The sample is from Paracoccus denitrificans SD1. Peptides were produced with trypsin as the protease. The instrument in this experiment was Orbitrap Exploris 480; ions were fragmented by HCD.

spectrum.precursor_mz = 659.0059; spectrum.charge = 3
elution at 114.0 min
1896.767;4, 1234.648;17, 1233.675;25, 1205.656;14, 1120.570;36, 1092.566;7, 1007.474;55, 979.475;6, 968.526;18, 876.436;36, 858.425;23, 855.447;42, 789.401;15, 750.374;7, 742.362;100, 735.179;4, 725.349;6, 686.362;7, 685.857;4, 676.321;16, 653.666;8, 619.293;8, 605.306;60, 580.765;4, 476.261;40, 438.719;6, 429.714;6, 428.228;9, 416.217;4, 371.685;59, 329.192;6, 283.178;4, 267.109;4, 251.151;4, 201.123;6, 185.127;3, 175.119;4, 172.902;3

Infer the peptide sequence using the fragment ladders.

Charge 3+ and m/z 659.0059 put the neutral mass of the precursor at 1973.996 Da.

From a start of water plus a proton (19.018), the y ions read from the C-terminal end:
y1 175.119: +156.101 = R
y3 329.192: +154.073 = a gap that could be G + P
y4 476.261: +147.069 = F
y5 605.306: +129.045 = E
y6 742.362: +137.056 = H
y7 855.447: +113.085 = L/I
y8 968.526: +113.079 = L/I
End of the y ladder to MH+: 1006.48 = a gap (residues unknown)

b ladder from the N-terminus, baseline proton = 1.007:
b(n) 619.293: +618.286 = a gap (residues unknown)
b(n) 676.321: +57.028 = G
b(n) 789.401: +113.080 = L/I
b(n) 876.436: +87.035 = S
b(n) 1007.474: +131.038 = M
b(n) 1120.570: +113.096 = L/I

Together the steps give <gap 618.286>GLSMLLHEF<gap 154.073>R, with each open stretch written as its mass. L is written for L/I.

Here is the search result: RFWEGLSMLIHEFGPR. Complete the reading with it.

618.286 Da is RFWE, whose residues add up to 618.291.
154.073 Da is GP, whose residues add up to 154.074.
Whole peptide: calculated 1973.993 Da, measured 1973.996.

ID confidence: high
Peak identities: 175.119 = y1+, 201.123 = int LS, 251.151 = int IH, 267.109 = int HE, 329.192 = y3+, 371.685 = y6++, 428.228 = y7++, 429.714 = b7-H2O++, 438.719 = b7++, 476.261 = y4+, 605.306 = y5+, 619.293 = b4+, 676.321 = b5+, 685.857 = b11++, 725.349 = y6-NH3+, 742.362 = y6+, 750.374 = b12++, 789.401 = b6+, 855.447 = y7+, 858.425 = b7-H2O+, 876.436 = b7+, 968.526 = y8+, 979.475 = a8+, 1007.474 = b8+, 1092.566 = a9+, 1120.570 = b9+